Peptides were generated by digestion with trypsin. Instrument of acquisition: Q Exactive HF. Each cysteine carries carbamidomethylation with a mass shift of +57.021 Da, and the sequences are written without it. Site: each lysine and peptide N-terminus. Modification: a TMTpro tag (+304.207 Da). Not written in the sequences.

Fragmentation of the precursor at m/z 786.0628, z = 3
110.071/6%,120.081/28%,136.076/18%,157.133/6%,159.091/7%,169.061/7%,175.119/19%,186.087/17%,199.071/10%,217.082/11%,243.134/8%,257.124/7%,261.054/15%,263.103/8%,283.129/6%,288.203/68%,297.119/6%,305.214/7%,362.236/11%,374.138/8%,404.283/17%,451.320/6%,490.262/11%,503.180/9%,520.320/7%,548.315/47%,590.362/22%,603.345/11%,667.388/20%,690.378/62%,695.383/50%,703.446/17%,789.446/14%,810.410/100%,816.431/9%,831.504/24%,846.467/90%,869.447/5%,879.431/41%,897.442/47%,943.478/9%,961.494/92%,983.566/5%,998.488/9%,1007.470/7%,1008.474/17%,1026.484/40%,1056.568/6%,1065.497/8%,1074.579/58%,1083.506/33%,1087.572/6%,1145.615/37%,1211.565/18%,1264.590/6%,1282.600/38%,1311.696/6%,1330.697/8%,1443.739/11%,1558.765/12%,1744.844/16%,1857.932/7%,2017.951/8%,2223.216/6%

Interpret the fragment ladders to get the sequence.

Taking the precursor at m/z 786.0628 with its charge of 3+, we get a neutral mass of 2355.167 Da.

The y series is read from the C-terminus and starts from water plus a proton (19.018):
y1 175.119: +156.101 = R
y2 288.203: +113.084 = L/I
y4 490.262: +202.059 = a gap (could be A + M, or D + S, in either order)
y5 603.345: +113.083 = L/I
y6 690.378: +87.033 = S
y7 789.446: +99.068 = V
y8 846.467: +57.021 = G
y9 961.494: +115.027 = D
y10 1074.579: +113.085 = L/I
y11 1145.615: +71.036 = A
y13 1330.697: +185.082 = a gap (could be A + N, or G + Q, in either order)
Subtracting the last y ion from MH+: 1025.48 = a gap of unknown composition

Series: b; read from: N-terminus; start: a proton (1.007):
b1 362.236: +361.229 = G with the terminal +304.21
b2 548.315: +186.079 = W
b3 695.383: +147.068 = F
b4 810.410: +115.027 = D
b5 897.442: +87.032 = S
b6 1026.484: +129.042 = E
b7 1083.506: +57.022 = G
b8 1211.565: +128.059 = Q
b9 1282.600: +71.035 = A

The steps fix GWFDSEGQALDGVSL<gap 202.059>LR, where a mass stands for residues that they leave open. L is written for L/I.

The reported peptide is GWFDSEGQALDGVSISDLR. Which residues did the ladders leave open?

The gap of 202.059 is SD, calculated 202.059.
Its calculated mass is 2355.167 Da, and the precursor gives 2355.167.

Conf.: 0.99
Peak identities: 120.081: imm(F) | 159.091: imm(W) | 175.119: y1 | 186.087: GQ internal | 199.071: SE-H2O internal | 217.082: SE internal | 257.124: GQA internal | 263.103: FD internal | 288.203: y2 | 305.214: intact tag | 362.236: b1 | 490.262: y4 | 520.320: a2 | 548.315: b2 | 603.345: y5 | 667.388: a3 | 690.378: y6 | 695.383: b3 | 789.446: y7 | 810.410: b4 | 846.467: y8 | 869.447: a5 | 879.431: b5-H2O | 897.442: b5 | 943.478: y9-H2O | 961.494: y9 | 998.488: a6 | 1008.474: b6-H2O | 1026.484: b6 | 1056.568: y10-H2O | 1065.497: b7-H2O | 1074.579: y10 | 1083.506: b7 | 1145.615: y11 | 1211.565: b8 | 1264.590: b9-H2O | 1282.600: b9 | 1330.697: y13